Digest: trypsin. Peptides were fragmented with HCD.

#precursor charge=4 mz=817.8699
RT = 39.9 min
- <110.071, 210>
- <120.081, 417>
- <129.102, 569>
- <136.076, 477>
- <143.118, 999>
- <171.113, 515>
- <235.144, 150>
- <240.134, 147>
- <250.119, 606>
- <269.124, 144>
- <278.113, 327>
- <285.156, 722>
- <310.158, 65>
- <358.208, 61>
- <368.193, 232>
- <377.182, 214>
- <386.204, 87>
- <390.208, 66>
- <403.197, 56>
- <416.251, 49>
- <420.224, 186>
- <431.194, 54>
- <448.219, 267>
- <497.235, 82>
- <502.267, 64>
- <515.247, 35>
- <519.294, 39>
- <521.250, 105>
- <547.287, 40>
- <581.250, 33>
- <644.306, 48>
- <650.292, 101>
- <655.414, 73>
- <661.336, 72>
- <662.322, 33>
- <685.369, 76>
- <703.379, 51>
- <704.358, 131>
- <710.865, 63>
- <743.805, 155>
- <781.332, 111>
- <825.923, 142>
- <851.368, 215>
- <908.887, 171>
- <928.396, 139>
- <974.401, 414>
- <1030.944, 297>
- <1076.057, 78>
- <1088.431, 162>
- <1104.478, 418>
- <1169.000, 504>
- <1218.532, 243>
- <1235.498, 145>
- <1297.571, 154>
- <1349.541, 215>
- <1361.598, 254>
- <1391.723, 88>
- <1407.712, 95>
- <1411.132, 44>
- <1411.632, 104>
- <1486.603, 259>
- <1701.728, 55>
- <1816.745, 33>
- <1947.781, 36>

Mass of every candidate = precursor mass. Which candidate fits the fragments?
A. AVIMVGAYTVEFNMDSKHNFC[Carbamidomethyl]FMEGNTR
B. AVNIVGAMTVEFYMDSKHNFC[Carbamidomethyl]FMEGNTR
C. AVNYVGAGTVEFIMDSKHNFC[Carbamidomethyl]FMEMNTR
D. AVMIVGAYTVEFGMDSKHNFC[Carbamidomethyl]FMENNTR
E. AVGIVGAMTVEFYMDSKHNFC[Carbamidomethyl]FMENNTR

Answer C: AVNYVGAGTVEFIMDSKHNFC[Carbamidomethyl]FMEMNTR.

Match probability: 99%
Fragment assignments: imm(H) 110.071 | imm(F) 120.081 | imm(Y) 136.076 | a2 143.118 | b2 171.113 | internal-NY-CO 250.119 | internal-NY 278.113 | b3 285.156 | internal-VNY 377.182 | y3 390.208 | a4 420.224 | b4-NH3 431.194 | b4 448.219 | a5 519.294 | y4 521.250 | b5 547.287 | y5 650.292 | y11(2+) 743.805 | y6 781.332 | y13(2+) 851.368 | y14(2+) 908.887 | y7 928.396 | y15(2+) 974.401 | y16(2+) 1030.944 | y8 1088.431 | y17(2+) 1104.478 | y18(2+) 1169.000 | y19(2+) 1218.532 | y9 1235.498 | y21(2+) 1297.571 | y10 1349.541 | y23(2+) 1361.598 | y24(2+) 1411.132 | y24(2+) isotope 1411.632 | y11 1486.603 | y13 1701.728 | y14 1816.745 | y15 1947.781